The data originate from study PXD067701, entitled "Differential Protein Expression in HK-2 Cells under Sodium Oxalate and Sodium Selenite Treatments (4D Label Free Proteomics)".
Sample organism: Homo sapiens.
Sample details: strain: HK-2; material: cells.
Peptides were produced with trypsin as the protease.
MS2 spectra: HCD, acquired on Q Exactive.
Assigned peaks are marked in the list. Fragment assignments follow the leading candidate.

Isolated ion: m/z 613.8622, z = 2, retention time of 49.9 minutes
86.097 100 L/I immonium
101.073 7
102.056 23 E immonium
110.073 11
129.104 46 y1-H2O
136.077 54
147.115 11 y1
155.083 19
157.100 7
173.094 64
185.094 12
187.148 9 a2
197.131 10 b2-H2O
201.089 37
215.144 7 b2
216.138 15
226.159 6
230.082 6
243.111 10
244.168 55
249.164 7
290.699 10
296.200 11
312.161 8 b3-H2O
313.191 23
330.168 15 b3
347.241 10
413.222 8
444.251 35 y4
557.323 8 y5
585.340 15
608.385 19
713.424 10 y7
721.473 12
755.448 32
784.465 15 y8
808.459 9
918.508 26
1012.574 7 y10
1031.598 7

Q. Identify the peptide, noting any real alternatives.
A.
* ITDIAGVIPAEK (almost certain)

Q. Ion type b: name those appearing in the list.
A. b2 and b3.

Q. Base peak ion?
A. Identity of m/z 86.097: L/I immonium - the immonium ion of leucine or isoleucine.

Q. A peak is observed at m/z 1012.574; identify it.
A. m/z 1012.574 is assigned as y10, that is, the last 10 residues (DIAGVIPAEK), charge 1+.

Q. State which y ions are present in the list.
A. y1, y4, y5, y7, y8 and y10.